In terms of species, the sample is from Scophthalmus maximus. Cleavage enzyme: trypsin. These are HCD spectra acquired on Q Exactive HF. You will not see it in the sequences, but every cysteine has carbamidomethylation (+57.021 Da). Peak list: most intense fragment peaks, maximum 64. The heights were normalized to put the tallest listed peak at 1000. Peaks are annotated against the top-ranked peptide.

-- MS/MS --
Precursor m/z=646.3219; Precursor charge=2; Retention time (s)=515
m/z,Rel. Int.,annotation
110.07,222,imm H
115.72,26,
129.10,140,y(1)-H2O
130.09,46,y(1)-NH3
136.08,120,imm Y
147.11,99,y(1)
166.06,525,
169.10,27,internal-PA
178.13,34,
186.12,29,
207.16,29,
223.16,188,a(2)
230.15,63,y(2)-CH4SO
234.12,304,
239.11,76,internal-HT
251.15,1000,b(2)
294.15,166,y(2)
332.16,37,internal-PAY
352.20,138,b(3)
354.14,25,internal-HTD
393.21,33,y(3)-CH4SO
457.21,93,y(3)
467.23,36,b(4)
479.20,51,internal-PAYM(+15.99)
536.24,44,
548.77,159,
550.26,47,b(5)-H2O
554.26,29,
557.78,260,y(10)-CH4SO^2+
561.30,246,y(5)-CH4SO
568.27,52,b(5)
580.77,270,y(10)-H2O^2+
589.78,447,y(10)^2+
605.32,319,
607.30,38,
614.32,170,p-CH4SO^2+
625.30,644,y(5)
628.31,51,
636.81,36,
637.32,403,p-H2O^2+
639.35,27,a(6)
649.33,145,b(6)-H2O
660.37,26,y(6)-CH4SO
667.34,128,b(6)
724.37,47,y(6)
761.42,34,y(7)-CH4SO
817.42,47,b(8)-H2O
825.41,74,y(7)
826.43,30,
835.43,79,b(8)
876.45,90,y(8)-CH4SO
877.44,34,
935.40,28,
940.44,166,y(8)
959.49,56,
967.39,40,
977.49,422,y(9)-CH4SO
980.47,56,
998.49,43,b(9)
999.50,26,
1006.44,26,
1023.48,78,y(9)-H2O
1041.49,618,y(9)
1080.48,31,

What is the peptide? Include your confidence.
IHTDTVPAYM(+15.99)K
Estimated confidence: 0.99
Runners-up: none found